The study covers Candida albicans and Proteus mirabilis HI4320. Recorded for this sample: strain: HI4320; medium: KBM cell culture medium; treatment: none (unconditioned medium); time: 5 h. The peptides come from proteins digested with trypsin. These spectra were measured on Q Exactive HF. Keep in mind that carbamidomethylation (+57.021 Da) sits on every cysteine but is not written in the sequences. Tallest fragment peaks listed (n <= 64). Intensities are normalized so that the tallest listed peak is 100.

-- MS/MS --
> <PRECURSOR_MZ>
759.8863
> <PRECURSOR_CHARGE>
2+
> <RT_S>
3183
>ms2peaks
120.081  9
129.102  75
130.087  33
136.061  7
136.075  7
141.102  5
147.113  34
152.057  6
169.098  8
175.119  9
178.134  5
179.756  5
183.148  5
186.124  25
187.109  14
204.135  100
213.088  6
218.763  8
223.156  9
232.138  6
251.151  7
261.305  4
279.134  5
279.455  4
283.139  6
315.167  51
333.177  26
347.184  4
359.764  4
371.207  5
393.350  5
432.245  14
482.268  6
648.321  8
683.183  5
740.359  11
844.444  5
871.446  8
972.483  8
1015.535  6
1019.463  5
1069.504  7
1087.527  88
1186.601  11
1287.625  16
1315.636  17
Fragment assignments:
- 129.10: y1-H2O
- 130.09: y1-NH3
- 147.11: y1
- 186.12: y2-H2O
- 187.11: y2-NH3
- 204.14: y2
- 213.09: b2-H2O
- 315.17: y3-H2O
- 333.18: y3
- 432.25: y4
- 482.27: b4-H2O
- 648.32: y6
- 740.36: b6-H2O
- 871.45: b7
- 1087.53: b9
- 1186.60: b10
- 1315.64: b11
Possible peptides:
1. ETIREEITDVEGK (99%)
Formula: C63H107N17O26; Precursor mass error: +0.5 ppm; Explained intensity: 74%; Bond coverage: 5 of 12; Protein: Elongation factor G (fusA, B4EYV7); Position in protein: 492-504; Organism: Proteus mirabilis